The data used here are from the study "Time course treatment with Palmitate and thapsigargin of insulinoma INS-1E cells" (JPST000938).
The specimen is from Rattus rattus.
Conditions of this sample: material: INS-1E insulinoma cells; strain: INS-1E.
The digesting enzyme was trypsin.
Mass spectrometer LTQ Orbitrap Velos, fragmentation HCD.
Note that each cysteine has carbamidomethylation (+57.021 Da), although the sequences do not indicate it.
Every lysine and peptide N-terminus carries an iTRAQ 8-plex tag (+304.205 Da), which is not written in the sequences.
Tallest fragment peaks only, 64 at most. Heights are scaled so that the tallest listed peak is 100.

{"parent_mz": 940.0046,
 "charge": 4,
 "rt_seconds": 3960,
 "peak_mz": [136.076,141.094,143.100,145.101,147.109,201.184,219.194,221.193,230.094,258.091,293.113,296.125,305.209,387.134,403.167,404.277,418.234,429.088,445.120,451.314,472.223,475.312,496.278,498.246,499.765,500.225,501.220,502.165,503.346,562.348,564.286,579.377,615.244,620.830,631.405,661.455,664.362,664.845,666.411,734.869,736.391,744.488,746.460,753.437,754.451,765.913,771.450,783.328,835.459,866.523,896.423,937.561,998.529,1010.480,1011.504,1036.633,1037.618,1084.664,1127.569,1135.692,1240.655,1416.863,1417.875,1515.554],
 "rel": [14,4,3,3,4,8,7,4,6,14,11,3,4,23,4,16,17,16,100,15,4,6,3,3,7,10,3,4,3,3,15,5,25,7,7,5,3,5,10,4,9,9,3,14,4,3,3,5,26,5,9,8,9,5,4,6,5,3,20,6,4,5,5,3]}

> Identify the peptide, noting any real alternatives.
#1 VAM(+15.99)NVYELSSAAGLPCEIDPALVVALSSQK | almost certain

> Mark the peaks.
* 136.08 = Y immonium
* 305.21 = whole tag
* 387.13 = internal PCE
* 403.17 = internal CEI
* 404.28 = b1
* 451.31 = y1
* 475.31 = b2
* 562.35 = y2-NH3
* 579.38 = y2
* 615.24 = internal PCEID
* 666.41 = y3
* 736.39 = b4
* 753.44 = y4
* 754.45 = y4 13C
* 835.46 = b5
* 866.52 = y5
* 937.56 = y6
* 998.53 = b6
* 1036.63 = y7
* 1127.57 = b7
* 1135.69 = y8
* 1240.66 = b8
* 1416.86 = y11
* 1417.88 = y11 13C

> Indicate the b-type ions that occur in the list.
b1, b2, b4, b5, b6, b7 and b8.

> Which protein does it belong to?
Nck-associated protein 1 (Nckap1, P55161, Rattus norvegicus), residues 954 to 983.

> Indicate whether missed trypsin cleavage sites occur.
No missed cleavages.